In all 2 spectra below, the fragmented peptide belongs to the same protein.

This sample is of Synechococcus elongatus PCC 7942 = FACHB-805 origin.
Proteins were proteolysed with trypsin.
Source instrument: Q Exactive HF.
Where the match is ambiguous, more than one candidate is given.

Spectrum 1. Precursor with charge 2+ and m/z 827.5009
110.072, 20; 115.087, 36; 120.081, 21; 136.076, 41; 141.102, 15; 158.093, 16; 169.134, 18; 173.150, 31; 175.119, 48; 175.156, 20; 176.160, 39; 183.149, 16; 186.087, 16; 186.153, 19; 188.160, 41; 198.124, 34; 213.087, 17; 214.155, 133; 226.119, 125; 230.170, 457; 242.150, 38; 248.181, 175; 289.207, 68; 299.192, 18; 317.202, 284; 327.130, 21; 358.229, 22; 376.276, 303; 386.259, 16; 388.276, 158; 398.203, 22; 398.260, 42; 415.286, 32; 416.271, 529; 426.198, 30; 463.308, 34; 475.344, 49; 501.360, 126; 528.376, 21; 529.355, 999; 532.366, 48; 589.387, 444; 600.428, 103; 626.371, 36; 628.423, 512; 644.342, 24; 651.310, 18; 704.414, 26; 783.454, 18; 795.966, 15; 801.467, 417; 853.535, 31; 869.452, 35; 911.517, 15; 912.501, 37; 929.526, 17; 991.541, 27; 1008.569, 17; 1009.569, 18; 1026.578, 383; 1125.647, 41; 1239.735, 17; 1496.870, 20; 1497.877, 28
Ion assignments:
y_1	376.276
y_2	475.344
y_3	532.366
y_4	589.387
y_5	704.414
y_6	801.467
y_7	929.526
y_8	1026.578
y_9	1125.647
b_1	317.202
b_2	416.271
b_3	529.355
b_4	628.423
b_6	853.535
y_6-H2O	783.454
y_7-H2O	911.517
y_7-NH3	912.501
y_8-H2O	1008.569
b_2-H2O	398.260
a_1	289.207
a_2	388.276
a_3	501.360
a_4	600.428
internal-PQ-CO	198.124
internal-PD	213.087
internal-PQ	226.119
internal-PDGG	327.130
internal-PDGGV	426.198
cleaved tag	230.170
y_8-H2O isotope	1009.569
Proposed peptide: [TMT6plex]-SVLVPQPDGGVK[TMT6plex]
Estimated confidence: very high

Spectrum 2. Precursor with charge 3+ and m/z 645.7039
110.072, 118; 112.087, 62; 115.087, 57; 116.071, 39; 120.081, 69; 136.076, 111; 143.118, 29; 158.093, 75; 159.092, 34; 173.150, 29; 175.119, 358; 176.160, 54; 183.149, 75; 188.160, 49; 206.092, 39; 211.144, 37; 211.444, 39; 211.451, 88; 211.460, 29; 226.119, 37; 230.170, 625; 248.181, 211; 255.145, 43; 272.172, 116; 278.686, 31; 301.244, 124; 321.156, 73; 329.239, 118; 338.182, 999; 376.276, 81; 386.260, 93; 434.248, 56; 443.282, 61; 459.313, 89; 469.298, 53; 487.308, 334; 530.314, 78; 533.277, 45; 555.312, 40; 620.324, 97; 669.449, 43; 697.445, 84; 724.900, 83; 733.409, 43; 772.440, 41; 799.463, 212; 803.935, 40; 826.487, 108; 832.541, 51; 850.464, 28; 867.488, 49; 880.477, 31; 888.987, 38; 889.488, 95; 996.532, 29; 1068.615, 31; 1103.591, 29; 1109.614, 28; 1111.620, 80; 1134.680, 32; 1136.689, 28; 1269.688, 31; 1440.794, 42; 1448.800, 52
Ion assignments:
y_1	175.119
y_2	338.182
y_5	867.488
y_5(2+)	434.248
y_6	996.532
y_7	1109.614
y_7(2+)	555.312
y_10	1448.800
y_10(2+)	724.900
y_12(2+)	803.935
b_1	329.239
b_2	386.260
b_3	487.308
b_5	697.445
b_6	826.487
b_8	1068.615
b_11(2+)	799.463
y_1-NH3	158.093
y_2-NH3	321.156
y_5-NH3	850.464
b_3-H2O	469.298
a_1	301.244
a_3	459.313
a_5	669.449
internal-PI-CO	183.149
internal-PI	211.144
internal-GK[TMT6plex]D	530.314
Imm-R-NH3	112.087
Imm-Y	136.076
cleaved tag	230.170
Proposed peptide: [TMT6plex]-VGTPIELEGK[TMT6plex]DYR
Estimated confidence: very high

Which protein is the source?
DUF4330 domain-containing protein (Synpcc7942_1932, Q31LV7).

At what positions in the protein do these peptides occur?
SVLVPQPDGGVK (102-113), VGTPIELEGKDYR (152-164).

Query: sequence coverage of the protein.
The coverage comes to 25 of 177 residues, or 14%.